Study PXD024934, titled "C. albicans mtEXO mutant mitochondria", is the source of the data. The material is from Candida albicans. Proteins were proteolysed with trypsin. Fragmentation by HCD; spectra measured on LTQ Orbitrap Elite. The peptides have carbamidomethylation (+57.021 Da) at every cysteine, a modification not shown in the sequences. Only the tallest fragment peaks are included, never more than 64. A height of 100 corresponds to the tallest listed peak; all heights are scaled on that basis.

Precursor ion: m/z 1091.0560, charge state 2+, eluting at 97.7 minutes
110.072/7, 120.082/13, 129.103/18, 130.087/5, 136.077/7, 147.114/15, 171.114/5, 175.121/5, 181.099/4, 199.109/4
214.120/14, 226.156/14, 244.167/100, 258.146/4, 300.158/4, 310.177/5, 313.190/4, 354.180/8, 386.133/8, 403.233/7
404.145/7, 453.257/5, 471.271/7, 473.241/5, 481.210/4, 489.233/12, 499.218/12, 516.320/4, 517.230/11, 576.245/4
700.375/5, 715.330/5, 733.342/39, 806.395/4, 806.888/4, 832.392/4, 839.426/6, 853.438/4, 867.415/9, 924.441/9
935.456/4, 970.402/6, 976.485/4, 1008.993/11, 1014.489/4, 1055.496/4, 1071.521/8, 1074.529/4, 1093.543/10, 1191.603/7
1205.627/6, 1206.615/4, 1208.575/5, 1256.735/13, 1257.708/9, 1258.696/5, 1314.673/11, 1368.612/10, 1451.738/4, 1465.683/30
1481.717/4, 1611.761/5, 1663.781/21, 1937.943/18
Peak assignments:
244.167  y2
1937.943  b19
129.103  y1-H2O
147.114  y1
226.156  y2-H2O
214.120  b3
120.082  imm F
1008.993  b20-H2O 2+
1314.673  y12
924.441  b10
867.415  b9
110.072  imm H
1205.627  b13
839.426  a9
473.241  y4
1611.761  y14
130.087  y1-NH3
453.257  b6-H2O
700.375  y6
171.114  AV internal
313.190  b4
976.485  y8
1451.738  y13
1074.529  b12-H2O
258.146  VSA internal
806.395  y14 2+
1481.717  b15
Rank 1: GGVVSAVCHGPAIFENLNDPK [0.90]
PTMs: only the fixed ones
Formula: C95H149N27O30S
Calculated monoisotopic mass: 2180.0684 Da
Error: +13.3 ppm
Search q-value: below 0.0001
Species: Candida albicans
Neutral mass: 2180.097 Da
Residues the ladder does not order: G1-V3, S5-V7, P11-I13, F14-E15, N16-L17, N18-D19